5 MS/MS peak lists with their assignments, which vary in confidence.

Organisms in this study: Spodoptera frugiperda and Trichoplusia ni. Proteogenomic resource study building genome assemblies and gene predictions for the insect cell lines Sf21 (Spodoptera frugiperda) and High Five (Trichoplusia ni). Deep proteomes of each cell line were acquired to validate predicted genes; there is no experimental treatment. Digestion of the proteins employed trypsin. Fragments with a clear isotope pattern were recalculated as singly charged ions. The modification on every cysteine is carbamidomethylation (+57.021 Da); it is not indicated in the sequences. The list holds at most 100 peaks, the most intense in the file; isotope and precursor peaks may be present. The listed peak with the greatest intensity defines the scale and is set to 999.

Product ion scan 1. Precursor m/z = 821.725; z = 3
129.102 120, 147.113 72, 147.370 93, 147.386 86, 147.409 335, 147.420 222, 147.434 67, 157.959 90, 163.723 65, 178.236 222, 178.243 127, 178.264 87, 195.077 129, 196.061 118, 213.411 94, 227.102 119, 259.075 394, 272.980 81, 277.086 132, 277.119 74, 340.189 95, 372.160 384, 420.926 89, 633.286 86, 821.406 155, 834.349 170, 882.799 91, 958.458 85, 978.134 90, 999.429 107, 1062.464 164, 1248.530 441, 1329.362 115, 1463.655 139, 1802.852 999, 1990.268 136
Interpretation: EM[Oxidation]LASLPELSKWEVDEENAEK (90%)
Annotation:
  129.10 y1-H2O
  147.11 y1
  227.10 int. PE
  259.08 b2-H2O
  277.09 b2
  340.19 int. LPE
  372.16 b3-H2O
  834.35 y7
  958.46 y16²⁺
  1062.46 y9
  1248.53 y10
  1463.66 y12
  1802.85 y15

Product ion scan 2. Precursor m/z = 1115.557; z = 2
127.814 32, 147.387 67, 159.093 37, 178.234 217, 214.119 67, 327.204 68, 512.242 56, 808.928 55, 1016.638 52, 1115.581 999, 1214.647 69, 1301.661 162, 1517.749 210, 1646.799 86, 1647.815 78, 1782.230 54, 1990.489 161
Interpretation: VNIAWESESVPNIASISGGSGR (90%)
Annotation:
  159.09 immonium W
  214.12 b2
  327.20 b3
  1214.65 y13
  1301.66 y14
  1517.75 y16
  1646.80 y17
  1647.82 y17 13C

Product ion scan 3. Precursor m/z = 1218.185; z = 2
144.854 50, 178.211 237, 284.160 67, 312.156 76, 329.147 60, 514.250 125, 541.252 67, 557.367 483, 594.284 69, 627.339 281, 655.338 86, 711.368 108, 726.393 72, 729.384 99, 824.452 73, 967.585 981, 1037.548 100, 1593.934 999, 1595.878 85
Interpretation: AQETTVVIPDSTLIPDVVPLTVK (60%) or another sequence or form (40%)
Annotation:
  312.16 int. PDV
  329.15 b3
  514.25 int. PDSTL
  557.37 y5
  627.34 int. PDSTLI
  711.37 b7-H2O
  729.38 b7
  824.45 b8-H2O
  967.59 y9
  1593.93 y15

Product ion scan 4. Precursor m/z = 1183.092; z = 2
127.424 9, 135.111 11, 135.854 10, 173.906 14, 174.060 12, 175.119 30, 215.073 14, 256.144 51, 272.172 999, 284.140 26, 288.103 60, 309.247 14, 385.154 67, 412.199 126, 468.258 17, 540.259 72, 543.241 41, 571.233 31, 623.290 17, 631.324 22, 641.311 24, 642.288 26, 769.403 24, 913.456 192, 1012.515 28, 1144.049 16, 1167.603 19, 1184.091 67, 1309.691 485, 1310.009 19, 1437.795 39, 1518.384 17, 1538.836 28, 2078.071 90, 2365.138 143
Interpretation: [Acetyl]-MNPWQQTKPTVVPANPFDPR (99%)
Annotation:
  174.06 b1
  175.12 y1
  256.14 int. PW-CO
  272.17 y2
  284.14 int. PW
  288.10 b2
  385.15 b3
  412.20 int. PWQ
  540.26 int. PWQQ
  543.24 a4
  571.23 b4
  631.32 y5
  642.29 int. PANPFD
  769.40 int. PWQQTK
  913.46 y8
  1012.52 y9
  1309.69 y12
  1437.80 y13
  1538.84 y14
  2078.07 y18

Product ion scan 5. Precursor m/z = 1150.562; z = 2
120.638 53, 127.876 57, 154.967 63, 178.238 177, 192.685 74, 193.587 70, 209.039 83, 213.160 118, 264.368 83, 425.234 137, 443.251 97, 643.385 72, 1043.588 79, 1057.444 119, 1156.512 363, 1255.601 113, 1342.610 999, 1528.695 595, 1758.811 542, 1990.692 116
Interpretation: IVETVTESVSVVESSEFSESR (90%)
Annotation:
  213.16 b2
  425.23 b4-H2O
  443.25 b4
  1057.44 y9
  1156.51 y10
  1342.61 y12
  1758.81 y16